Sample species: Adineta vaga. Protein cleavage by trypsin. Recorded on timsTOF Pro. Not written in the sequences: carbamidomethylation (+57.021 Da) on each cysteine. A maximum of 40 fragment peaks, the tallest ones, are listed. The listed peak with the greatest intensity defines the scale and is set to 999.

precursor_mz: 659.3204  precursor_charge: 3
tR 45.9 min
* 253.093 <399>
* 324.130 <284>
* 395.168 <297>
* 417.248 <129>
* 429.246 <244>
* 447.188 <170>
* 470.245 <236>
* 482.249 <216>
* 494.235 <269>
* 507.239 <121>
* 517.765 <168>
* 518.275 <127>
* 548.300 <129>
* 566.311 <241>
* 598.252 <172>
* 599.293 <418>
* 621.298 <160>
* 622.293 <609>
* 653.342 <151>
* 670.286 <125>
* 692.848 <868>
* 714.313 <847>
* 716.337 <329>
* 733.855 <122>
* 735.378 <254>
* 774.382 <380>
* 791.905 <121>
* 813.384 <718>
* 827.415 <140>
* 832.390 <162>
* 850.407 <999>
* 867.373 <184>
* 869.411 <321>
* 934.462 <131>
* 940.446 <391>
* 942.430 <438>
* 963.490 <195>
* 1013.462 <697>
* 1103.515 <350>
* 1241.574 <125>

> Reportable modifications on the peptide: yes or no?
The answer is no.

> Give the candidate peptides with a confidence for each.
DHAAVQLDIAEVDEHTGR
Match probability: 0.99
Close rivals: none found

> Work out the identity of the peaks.
mz,ion
470.245,y4
599.293,y5
714.313,y6
813.384,y7
942.430,y8
1013.462,y9
507.239,y9++
1241.574,y11
621.298,y11++
253.093,b2
324.130,b3
395.168,b4
494.235,b5
622.293,b6
735.378,b7
850.407,b8
963.490,b9
482.249,b9++
517.765,b10++
832.390,b8-H2O

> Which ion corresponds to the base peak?
m/z 850.407: b8, the first 8 residues (DHAAVQLD), charge 1+.

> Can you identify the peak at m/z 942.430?
mz=942.430; ion=y8; description=the last 8 residues (EVDEHTGR), charge 1+

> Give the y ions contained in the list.
y4, y5, y6, y7, y8, y9 and y11.

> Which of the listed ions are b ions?
b2, b3, b4, b5, b6, b7, b8, b9 and b10.